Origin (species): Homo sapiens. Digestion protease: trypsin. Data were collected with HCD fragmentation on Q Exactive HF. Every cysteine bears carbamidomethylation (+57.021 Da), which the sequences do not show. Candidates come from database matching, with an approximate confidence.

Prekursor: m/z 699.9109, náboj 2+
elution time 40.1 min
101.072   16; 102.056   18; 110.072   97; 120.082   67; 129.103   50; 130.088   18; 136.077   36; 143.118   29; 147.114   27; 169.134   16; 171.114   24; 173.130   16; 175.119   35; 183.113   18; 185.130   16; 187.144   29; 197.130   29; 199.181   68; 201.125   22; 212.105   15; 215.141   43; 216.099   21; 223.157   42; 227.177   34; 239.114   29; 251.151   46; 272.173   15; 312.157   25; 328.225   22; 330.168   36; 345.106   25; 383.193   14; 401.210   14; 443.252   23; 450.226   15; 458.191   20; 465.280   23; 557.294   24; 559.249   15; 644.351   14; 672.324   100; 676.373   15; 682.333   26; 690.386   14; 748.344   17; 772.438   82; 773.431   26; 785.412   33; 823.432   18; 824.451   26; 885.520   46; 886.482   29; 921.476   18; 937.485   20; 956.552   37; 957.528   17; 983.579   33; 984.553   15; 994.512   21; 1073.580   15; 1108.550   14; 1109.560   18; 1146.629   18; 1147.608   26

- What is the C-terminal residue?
  Arginine, i.e. R.

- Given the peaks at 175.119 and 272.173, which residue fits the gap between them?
  Peak-to-peak difference 97.054; matches proline (P), residue mass 97.053.

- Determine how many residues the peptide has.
  A total of 14 residues.

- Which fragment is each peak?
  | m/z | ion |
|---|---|
| 175.119 | y1 |
| 272.173 | y2 |
| 772.438 | y8 |
| 885.520 | y9 |
| 956.552 | y10 |
| 201.125 | b2 |
| 330.168 | b3 |
| 443.252 | b4 |
| 183.113 | b2-H2O |
| 312.157 | b3-H2O |
| 173.130 | a2 |
| 102.056 | imm E |

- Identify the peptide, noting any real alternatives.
  LSELALGAASLTPR
Confidence: 99%

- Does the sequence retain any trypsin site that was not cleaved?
  No site was missed.

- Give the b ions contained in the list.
  b2, b3 and b4.

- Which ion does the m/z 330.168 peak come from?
  The ion observed at m/z 330.168 is b3. It represents the first 3 residues (LSE), charge 1+.

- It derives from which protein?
  Sodium-dependent phosphate transport protein 2C (SLC34A3, Q8N130), residues 219 to 232.